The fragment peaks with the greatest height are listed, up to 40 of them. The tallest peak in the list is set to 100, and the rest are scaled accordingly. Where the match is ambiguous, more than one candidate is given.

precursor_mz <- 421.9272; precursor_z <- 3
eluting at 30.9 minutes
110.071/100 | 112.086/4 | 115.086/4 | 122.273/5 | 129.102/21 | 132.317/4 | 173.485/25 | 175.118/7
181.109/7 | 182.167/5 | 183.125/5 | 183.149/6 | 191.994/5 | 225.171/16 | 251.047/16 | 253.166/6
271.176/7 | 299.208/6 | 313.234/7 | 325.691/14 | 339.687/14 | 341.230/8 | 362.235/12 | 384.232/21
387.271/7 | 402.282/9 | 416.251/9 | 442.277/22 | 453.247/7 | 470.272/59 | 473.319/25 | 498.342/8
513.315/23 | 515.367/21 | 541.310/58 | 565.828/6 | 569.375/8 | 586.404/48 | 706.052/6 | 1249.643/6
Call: RLAEAHAKVRL
Match probability: 0.99
Modifications: none; Calculated mass: 1262.7571 Da; Error: +2.1 ppm; Matched intensity: 67%; Cleavages seen: 6 of 10; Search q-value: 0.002; From protein: DNA replication licensing factor MCM4 (MCM4, P33991); Residues: 739-749; Precursor neutral mass: 1262.760 Da
What each peak is: Imm-H 110.07, Imm-R-NH3 112.09, b(2)-NH3 253.17, y(2)-NH3 271.18, int(AKV) 299.21, a(3) 313.23, b(6)++ 339.69, b(3) 341.23, y(6)++ 362.24, y(3) 387.27, precursor-NH3+++ 416.25, a(4) 442.28, b(4)-NH3 453.25, b(4) 470.27, y(4)-NH3 498.34, a(5) 513.32, y(4) 515.37, b(5) 541.31, y(5)-NH3 569.38, y(5) 586.40

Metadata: The material is from Homo sapiens. These peptides were analyzed without prior protease digestion. Recorded with HCD fragmentation (instrument: Orbitrap Fusion).